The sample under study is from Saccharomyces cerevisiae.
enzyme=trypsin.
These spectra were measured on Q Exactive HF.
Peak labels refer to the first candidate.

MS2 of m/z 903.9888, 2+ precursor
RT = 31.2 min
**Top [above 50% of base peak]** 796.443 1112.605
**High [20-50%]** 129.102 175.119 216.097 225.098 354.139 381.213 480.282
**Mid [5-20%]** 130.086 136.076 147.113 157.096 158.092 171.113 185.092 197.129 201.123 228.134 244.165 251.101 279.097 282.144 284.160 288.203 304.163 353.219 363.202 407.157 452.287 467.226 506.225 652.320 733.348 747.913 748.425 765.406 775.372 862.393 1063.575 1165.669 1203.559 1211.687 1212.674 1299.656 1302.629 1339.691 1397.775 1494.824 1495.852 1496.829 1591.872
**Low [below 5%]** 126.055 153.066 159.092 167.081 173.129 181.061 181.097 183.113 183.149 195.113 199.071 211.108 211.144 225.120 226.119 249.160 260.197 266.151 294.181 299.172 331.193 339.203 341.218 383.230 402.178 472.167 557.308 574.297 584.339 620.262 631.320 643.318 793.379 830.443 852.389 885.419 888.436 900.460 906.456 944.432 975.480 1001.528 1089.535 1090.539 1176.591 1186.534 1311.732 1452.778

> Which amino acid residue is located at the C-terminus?
That is arginine (R).

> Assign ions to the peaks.
y10 = 1112.605; y15 2+ = 796.443; y1 = 175.119; internal PPSVV = 480.282; internal PPSV = 381.213; b2 = 216.097; y14 = 1494.824; y11 = 1211.687; y15 = 1591.872; y14 2+ = 747.913; y7 = 765.406; y13 = 1397.775; internal PSV = 284.160; y3 = 363.202; y6 = 652.320; internal PPS = 282.144; y1-NH3 = 158.092; b2-NH3 = 199.071; internal PSV-H2O = 266.151; internal PSVV = 383.230

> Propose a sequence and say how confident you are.
SQPPSVVPLHLTTSTSR
Conf.: 0.99
Likely interfering peptide: DYQVVNNIEINSDER, charge 2, m/z 904.43; its peaks: b2 = 279.097; y2 = 304.163; b3 = 407.157; b4 = 506.225; y5 = 620.262; y6 = 733.348; y7 = 862.393; y10 = 1203.559; b11 = 1302.629